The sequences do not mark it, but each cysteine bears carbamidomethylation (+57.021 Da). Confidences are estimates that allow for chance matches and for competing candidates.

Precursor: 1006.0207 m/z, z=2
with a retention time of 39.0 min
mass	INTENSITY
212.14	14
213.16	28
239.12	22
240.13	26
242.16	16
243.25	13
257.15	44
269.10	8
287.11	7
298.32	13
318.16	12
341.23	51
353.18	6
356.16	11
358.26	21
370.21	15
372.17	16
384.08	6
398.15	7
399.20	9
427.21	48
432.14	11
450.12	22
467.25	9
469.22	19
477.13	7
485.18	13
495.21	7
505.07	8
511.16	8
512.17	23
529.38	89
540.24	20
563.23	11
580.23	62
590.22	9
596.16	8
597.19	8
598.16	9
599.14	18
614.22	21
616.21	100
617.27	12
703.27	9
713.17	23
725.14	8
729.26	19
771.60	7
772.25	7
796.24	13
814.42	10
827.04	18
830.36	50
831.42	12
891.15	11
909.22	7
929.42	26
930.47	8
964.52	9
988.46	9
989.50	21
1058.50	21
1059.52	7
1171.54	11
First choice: VLQQPNCLEVTISPNGNK (99%)
Calculated monoisotopic mass: 2010.0204 Da; Precursor error: +3.2 ppm; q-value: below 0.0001; Taxon: Bacillus subtilis; Precursor neutral mass: 2010.027 Da
Interpreted peaks: y6 (616.21), y5 (529.38), b3 (341.23), y8 (830.36), b2 (213.16), y9 (929.42), y5-NH3 (512.17), y10 (1058.50), y7 (729.26), b4 (469.22), y6 iso1 (617.27), y8 iso1 (831.42), y3 (318.16), y4 (432.14), y11 (1171.54), y5-H2O (511.16), y9 iso1 (930.47), y10 iso1 (1059.52)

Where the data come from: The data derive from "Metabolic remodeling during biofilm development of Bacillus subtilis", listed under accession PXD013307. The analysed material came from Bacillus subtilis subsp. subtilis NCIB 3610 = ATCC 6051 = DSM 10. Conditions of this sample: strain: NCIB 3610; material: pellicle biofilm cells; time: 28 h. Enzyme used for proteolysis: trypsin. The experiment used HCD for fragmentation. Fragment masses are of low resolution, good to about 0.5 m/z.